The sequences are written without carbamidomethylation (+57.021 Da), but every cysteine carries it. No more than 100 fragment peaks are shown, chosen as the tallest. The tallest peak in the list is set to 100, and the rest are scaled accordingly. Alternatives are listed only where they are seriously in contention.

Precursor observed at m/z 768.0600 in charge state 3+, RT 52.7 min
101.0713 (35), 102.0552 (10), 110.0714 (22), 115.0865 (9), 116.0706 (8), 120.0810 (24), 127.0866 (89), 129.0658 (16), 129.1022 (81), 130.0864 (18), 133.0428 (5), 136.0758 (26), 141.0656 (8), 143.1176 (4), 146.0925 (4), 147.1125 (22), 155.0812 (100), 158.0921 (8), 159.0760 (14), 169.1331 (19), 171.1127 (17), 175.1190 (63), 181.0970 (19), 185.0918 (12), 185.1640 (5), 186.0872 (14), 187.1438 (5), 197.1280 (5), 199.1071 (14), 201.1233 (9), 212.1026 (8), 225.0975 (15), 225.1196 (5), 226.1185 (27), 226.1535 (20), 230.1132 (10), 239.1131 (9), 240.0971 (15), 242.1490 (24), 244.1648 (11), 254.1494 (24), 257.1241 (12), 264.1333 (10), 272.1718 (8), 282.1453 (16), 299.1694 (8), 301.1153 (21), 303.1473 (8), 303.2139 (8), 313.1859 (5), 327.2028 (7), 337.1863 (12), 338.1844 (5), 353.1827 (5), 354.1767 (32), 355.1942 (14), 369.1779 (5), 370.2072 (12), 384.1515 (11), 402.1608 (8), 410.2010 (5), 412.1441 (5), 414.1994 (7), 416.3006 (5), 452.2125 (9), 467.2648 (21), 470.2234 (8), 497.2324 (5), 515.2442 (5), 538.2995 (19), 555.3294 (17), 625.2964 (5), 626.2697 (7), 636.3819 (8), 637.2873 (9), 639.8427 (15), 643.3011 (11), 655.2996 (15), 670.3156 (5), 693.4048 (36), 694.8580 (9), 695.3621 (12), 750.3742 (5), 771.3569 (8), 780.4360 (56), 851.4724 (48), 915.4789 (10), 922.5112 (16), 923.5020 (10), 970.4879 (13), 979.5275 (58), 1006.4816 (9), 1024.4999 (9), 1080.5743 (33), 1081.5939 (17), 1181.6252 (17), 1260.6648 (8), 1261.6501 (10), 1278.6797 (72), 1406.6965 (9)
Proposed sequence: GPVTN[+0.9840]GQLQQPTTGAASGGYIKR
Confidence: highly likely, 90%
Also possible: none in contention
Modifications: deamidation on N5
Theoretical neutral mass: 2301.1713 Da
Error: -5.7 ppm
Share of listed intensity explained: 68%
Bond coverage: 17 of 22
Protein: Synaptosomal-associated protein 23 (SNAP23, O00161)
Protein's organism: Homo sapiens
Order taken from the database: G1-P2, G6-Q7, L8-Q10, G19-Y20
Matched peaks:
m/z 101.07: immonium Q
m/z 127.09: a2+
m/z 129.07: internal GA
m/z 136.08: immonium Y
m/z 141.07: internal TG-H2O
m/z 155.08: b2+
m/z 158.09: y1-NH3+
m/z 159.08: internal TG
m/z 169.13: internal PV-CO
m/z 171.11: internal PT-CO
m/z 175.12: y1+
m/z 181.10: internal PT-H2O
m/z 186.09: internal GQ
m/z 197.13: internal PV
m/z 199.11: internal PT
m/z 201.12: internal VT
m/z 212.10: internal TGA-H2O
m/z 226.12: internal QP
m/z 226.15: a3+
m/z 230.11: internal TGA
m/z 242.15: internal QL
m/z 254.15: b3+
m/z 257.12: internal QQ
m/z 299.17: internal GQL
m/z 301.12: internal N[+0.9840]GQ
m/z 303.21: y2+
m/z 327.20: a4+
m/z 337.19: b4-H2O+
m/z 354.18: internal QQP
m/z 355.19: b4+
m/z 370.21: internal QLQ
m/z 402.16: internal TN[+0.9840]GQ
m/z 414.20: internal N[+0.9840]GQL
m/z 416.30: y3+
m/z 452.21: b5-H2O+
m/z 470.22: b5+
m/z 636.38: y5+
m/z 637.29: b7-H2O+
m/z 639.84: y13++
m/z 655.30: b7+
m/z 693.40: y6+
m/z 695.36: y14-NH3++
m/z 750.37: b8-H2O+
m/z 780.44: y7+
m/z 851.47: y8+
m/z 922.51: y9+
m/z 979.53: y10+
m/z 1024.50: b10+
m/z 1080.57: y11+
m/z 1181.63: y12+
m/z 1260.66: y13-H2O+
m/z 1261.65: y13-NH3+
m/z 1278.68: y13+

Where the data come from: The sample is from Homo sapiens. Sample details: strain: HUVEC (primary human umbilical vein endothelial cells); material: endothelial cells; treatment: interleukin 1-beta; extract: cytoplasmic fraction; method: Q Exactive, data-dependent acquisition, label-free. Spectra were acquired by HCD fragmentation.